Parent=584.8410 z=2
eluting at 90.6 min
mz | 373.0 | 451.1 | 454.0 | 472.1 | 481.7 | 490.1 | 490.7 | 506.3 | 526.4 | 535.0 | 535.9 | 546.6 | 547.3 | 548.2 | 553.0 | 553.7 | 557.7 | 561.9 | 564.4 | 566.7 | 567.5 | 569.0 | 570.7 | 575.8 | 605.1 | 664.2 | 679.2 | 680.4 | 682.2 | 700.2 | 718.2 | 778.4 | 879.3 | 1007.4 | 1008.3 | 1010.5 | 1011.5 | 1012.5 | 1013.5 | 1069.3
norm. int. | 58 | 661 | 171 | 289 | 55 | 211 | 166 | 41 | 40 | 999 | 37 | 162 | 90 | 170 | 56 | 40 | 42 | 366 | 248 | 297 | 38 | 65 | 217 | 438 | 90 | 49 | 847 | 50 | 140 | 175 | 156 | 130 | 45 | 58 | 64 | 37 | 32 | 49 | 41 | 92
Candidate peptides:
1. TSTTVDLK(tmtpro) - 0.99
Theoretical neutral mass: 1167.6672 Da
Bond coverage: 6 of 7
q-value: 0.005
Residues whose order the peaks leave open: T1-S2
Explained peaks:
451.1: y1
564.4: y2
679.2: y3
778.4: y4
879.3: y5
490.7: y6(2+)
490.1: b5
605.1: b6
718.2: b7
547.3: y2-NH3
373.0: b4-H2O
472.1: b5-H2O
700.2: b7-H2O
575.8: precursor-H2O(2+)
680.4: y3 iso1

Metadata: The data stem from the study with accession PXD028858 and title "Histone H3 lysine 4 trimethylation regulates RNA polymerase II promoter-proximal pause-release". Sample organism: Mus musculus. The study asks how acute loss of H3K4me3, induced by auxin-triggered degradation of the SET1/COMPASS subunit DPY30 in mouse embryonic stem cells, affects RNA polymerase II transcription. In this dataset the RNA polymerase II interactome is compared between DMSO-treated (0 h) and auxin-treated (8 h) DPY30-mAID cells, using RNA polymerase II and IgG immunoprecipitations quantified together by TMTpro multiplexing. Proteolysis: trypsin. Instrument: Orbitrap Fusion Lumos; fragmentation: CID. Fragment m/z values are accurate only to about 0.5.